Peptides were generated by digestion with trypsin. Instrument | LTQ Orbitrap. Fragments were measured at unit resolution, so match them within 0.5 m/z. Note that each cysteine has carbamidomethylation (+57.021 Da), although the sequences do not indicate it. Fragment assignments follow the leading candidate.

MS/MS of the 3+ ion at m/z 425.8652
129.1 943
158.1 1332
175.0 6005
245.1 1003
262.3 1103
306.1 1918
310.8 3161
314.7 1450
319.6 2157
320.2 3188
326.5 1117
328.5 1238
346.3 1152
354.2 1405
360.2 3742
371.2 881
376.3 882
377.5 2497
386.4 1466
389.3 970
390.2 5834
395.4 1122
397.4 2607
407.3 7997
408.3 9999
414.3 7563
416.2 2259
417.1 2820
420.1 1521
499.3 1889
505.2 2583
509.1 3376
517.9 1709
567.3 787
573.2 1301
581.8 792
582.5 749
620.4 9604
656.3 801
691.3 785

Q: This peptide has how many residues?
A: 12 amino acid residues.

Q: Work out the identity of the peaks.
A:
262.3 → y2 +DK
376.3 → y3 +N
505.2 → y4 +E
620.4 → y5 +D
310.8 → y5^2
691.3 → y6 +A
346.3 → y6^2
517.9 → y10^2
581.8 → y11^2 +K
414.3 → b4
656.3 → b7 +NGA
245.1 → y2-NH3
567.3 → b6-H2O
386.4 → b8^2 or a4
420.1 → parent-H2O^3

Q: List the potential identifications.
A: LKDGNGADENDK (confidence 99%)

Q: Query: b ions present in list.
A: b4 and b7.

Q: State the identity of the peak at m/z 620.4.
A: The peak at m/z 620.4 belongs to y5, i.e. the last 5 residues (DENDK), charge 1+.

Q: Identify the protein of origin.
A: Uncharacterized protein (TNCV_844411, A0A8X7BLG6), residues 605 to 616.

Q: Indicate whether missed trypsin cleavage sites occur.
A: Missed after K2; count 1.